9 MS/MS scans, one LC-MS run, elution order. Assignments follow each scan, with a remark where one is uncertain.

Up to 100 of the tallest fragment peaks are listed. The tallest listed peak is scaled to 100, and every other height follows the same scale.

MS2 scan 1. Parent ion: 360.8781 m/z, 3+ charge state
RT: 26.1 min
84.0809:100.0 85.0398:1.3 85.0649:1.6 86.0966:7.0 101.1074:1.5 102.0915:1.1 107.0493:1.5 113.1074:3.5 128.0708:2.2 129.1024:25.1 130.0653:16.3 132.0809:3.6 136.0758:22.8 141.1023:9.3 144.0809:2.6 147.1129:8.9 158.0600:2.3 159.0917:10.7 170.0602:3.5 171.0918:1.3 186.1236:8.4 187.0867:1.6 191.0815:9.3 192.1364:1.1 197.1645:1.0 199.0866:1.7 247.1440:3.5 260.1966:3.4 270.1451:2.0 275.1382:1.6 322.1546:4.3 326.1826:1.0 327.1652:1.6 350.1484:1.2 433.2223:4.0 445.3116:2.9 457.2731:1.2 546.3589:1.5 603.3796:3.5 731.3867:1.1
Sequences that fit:
1) KYWGTK(+57.02)IK	likely, 75%
2) none of these	long shot, 25%
Peak annotations:
147.11,y1+
260.20,y2+
445.31,y3+
546.36,y4+
603.38,y5+
129.10,y1-H2O+
275.14,b2-NH3+
101.11,a1+
457.27,internal GTK(+57.02)I
84.08,immonium K-NH3
86.10,immonium L/I
136.08,immonium Y
159.09,immonium W

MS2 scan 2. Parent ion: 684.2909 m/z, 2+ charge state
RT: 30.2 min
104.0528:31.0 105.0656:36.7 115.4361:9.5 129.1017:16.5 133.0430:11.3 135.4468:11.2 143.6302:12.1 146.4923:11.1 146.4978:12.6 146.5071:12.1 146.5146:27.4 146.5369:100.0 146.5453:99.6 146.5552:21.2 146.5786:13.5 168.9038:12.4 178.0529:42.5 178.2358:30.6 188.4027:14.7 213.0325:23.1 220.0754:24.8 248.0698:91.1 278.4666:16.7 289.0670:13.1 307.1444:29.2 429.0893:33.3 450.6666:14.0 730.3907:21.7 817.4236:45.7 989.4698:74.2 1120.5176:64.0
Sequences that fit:
1) SC(+57.02)MGDSGGPLVC(+57.02)K	very likely, 90%
Intensity explained: 42%
Cleavages seen: 5 of 12
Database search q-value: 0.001
Termini: one end was not made by the enzyme
Peak annotations:
307.14,y2+
730.39,y7+
817.42,y8+
989.47,y10+
1120.52,y11+
248.07,b2+
129.10,y1-H2O+
220.08,a2+
104.05,immonium M
133.04,immonium C(cam)

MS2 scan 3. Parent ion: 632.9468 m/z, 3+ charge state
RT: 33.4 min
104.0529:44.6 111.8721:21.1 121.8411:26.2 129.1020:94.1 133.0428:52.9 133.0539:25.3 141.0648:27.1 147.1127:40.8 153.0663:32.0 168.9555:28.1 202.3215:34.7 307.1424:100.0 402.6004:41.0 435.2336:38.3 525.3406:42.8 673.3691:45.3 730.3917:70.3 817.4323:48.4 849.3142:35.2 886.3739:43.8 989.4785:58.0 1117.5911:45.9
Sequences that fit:
1) AGASGVSSC(+57.02)MGDSGGPLVC(+57.02)K	very likely, 90%
Intensity explained: 56%
Cleavages seen: 6 of 19
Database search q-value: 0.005
Termini: one end was not made by the enzyme
Peak annotations:
147.11,y1+
307.14,y2+
673.37,y6+
730.39,y7+
817.43,y8+
989.48,y10+
129.10,y1-H2O+
104.05,immonium M
133.04,immonium C(cam)

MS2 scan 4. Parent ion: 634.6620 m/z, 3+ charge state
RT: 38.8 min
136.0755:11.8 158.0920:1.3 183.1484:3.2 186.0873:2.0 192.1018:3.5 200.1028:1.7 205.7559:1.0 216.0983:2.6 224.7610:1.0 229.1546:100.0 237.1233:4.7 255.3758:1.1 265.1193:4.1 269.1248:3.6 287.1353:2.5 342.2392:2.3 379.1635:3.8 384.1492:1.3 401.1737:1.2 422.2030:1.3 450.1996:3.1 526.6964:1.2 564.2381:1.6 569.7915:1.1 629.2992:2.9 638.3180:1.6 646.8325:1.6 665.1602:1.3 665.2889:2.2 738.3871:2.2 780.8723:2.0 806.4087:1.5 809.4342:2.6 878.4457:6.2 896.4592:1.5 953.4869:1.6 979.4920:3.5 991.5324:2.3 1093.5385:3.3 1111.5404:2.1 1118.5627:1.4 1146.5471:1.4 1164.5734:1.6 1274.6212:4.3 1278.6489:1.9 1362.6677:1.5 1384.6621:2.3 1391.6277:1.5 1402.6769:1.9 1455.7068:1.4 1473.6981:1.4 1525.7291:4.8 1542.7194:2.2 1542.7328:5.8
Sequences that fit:
1) YTNANTPDRLQQASLPL	near certain, 99%
Intensity explained: 75%
Cleavages seen: 11 of 16
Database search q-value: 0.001
Termini: one end was not made by the enzyme
Peak annotations:
229.15,y2+
342.24,y3+
265.12,b2+
379.16,b3+
450.20,b4+
564.24,b5+
665.29,b6+
1146.55,b10+
1274.62,b11+
1402.68,b12+
1473.70,b13+
780.87,b14++
629.30,b11-NH3++
1384.66,b12-H2O+
1455.71,b13-H2O+
1542.73,b14-H2O+
237.12,a2+
422.20,a4+
1118.56,a10+
158.09,internal NA-CO
186.09,internal NA
200.10,internal QA
216.10,internal TN
269.12,internal TNA-H2O
287.14,internal TNA
738.39,internal PDRLQQ
136.08,immonium Y

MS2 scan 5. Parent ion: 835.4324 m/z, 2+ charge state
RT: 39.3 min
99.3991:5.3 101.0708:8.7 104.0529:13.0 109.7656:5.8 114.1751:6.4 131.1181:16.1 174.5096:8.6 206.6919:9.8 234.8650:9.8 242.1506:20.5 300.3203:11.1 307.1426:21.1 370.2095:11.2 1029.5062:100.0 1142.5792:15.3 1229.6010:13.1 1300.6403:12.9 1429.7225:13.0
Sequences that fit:
1) LQQASLPLLSN(-17.03)TNC(+57.02)K	long shot, 20%
2) LQQASLPLLSNTN(-17.03)C(+57.02)K	long shot, 20%
3) none of these	toss-up, 60%
Peak annotations (top candidate):
307.14,y2+
1029.51,y9+
1142.58,y10+
1229.60,y11+
1300.64,y12+
242.15,b2+
370.21,b3+
101.07,immonium Q

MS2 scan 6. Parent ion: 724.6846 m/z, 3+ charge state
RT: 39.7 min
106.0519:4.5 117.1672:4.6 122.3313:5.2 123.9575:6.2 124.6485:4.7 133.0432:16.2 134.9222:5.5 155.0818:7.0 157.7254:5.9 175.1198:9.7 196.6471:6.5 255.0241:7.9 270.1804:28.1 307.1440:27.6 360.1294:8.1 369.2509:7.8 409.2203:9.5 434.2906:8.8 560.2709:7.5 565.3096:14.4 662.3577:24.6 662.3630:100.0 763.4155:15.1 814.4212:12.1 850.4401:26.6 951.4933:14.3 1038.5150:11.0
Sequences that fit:
1) VGIVSWGSSTC(+57.02)STSTPGVYAR	near certain, 99%
Intensity explained: 65%
Cleavages seen: 10 of 20
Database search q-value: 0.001
Termini: one end was not made by the enzyme
Peak annotations:
175.12,y1+
409.22,y3+
565.31,y5+
662.36,y6+
763.42,y7+
850.44,y8+
951.49,y9+
1038.52,y10+
270.18,b3+
369.25,b4+
155.08,internal PG
133.04,immonium C(cam)

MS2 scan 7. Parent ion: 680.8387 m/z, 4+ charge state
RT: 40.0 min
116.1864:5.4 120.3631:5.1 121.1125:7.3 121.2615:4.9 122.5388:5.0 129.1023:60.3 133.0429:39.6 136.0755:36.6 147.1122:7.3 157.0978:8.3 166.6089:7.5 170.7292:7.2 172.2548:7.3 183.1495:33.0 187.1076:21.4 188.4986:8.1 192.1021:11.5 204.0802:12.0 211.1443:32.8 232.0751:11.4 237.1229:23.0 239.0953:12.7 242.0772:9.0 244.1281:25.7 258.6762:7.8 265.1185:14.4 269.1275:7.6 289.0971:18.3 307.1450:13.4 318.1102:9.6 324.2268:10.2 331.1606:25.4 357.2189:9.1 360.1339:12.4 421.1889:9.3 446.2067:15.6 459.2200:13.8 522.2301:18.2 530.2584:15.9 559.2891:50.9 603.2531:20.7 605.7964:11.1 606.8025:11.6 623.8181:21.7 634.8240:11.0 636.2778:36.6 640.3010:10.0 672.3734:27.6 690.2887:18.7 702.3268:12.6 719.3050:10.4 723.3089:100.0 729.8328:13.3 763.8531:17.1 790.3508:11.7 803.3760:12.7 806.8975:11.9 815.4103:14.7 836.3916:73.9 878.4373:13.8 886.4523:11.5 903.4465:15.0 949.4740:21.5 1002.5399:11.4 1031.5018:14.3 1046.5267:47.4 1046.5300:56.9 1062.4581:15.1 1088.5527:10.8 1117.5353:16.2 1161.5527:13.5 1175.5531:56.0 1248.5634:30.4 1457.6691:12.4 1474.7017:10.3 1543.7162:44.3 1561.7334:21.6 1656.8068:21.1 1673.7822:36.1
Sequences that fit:
1) YTNAN(+0.98)TPDRLQQASLPLLSNTNC(+57.02)K	toss-up, 40%
2) YTN(+0.98)ANTPDRLQQASLPLLSNTNC(+57.02)K	long shot, 30%
3) YTNANTPDRLQQ(+0.98)ASLPLLSNTNC(+57.02)K	long shot, 15%
4) YTNANTPDRLQ(+0.98)QASLPLLSNTNC(+57.02)K	long shot, 10%
Peak annotations (top candidate):
147.11,y1+
307.15,y2+
421.19,y3+
522.23,y4+
636.28,y5+
723.31,y6+
836.39,y7+
949.47,y8+
1046.53,y9+
623.82,y11++
265.12,b2+
702.33,b12++
1474.70,b13+
1561.73,b14+
129.10,y1-H2O+
1457.67,b13-NH3+
1543.72,b14-H2O+
1656.81,b15-H2O+
237.12,a2+
324.23,internal LPL
133.04,immonium C(cam)
136.08,immonium Y

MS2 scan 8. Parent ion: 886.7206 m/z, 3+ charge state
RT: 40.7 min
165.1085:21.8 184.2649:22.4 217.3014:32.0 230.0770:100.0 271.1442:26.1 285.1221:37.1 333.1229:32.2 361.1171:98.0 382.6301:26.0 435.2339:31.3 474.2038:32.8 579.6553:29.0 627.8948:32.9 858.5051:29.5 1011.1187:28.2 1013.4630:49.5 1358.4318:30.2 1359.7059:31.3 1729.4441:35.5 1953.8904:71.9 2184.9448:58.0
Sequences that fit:
1) (+43.01)-DAMIC(+57.02)AGASGVSSC(+57.02)MGDSGGPLVC(+57.02)KK	toss-up, 40%
2) none of these	toss-up, 60%
Peak annotations:
435.23,y3+
1953.89,y20+
2184.94,y22+
230.08,b2+
361.12,b3+
474.20,b4+
333.12,a3+

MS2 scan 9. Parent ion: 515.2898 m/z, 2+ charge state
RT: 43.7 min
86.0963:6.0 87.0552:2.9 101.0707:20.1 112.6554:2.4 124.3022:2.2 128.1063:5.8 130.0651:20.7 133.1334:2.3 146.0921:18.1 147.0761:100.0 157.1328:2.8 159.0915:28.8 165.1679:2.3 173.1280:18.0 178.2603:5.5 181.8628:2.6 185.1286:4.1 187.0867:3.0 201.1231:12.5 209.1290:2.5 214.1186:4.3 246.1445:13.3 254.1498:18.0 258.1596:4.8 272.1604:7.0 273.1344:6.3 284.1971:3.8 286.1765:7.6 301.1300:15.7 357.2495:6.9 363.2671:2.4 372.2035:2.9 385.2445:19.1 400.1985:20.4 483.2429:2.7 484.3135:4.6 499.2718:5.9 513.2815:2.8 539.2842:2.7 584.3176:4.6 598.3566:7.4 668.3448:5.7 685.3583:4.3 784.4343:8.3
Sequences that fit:
1) VTALVNWVQ	near certain, 99%
Intensity explained: 77%
Cleavages seen: 7 of 8
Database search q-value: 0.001
Termini: one end was not made by the enzyme
Peak annotations:
147.08,y1+
246.14,y2+
201.12,b2+
272.16,b3+
385.24,b4+
484.31,b5+
598.36,b6+
784.43,b7+
254.15,b3-H2O+
173.13,a2+
357.25,a4+
157.13,internal AL-CO
185.13,internal AL
214.12,internal VN
273.13,internal NW-CO
284.20,internal ALV
286.18,internal TAL
301.13,internal NW
400.20,internal VNW
513.28,internal LVNW
86.10,immonium L/I
87.06,immonium N
101.07,immonium Q
159.09,immonium W

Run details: Sample conditions: material: chymotrypsinogen protein. Digestion enzyme: trypsin. The peptide ions were fragmented by HCD.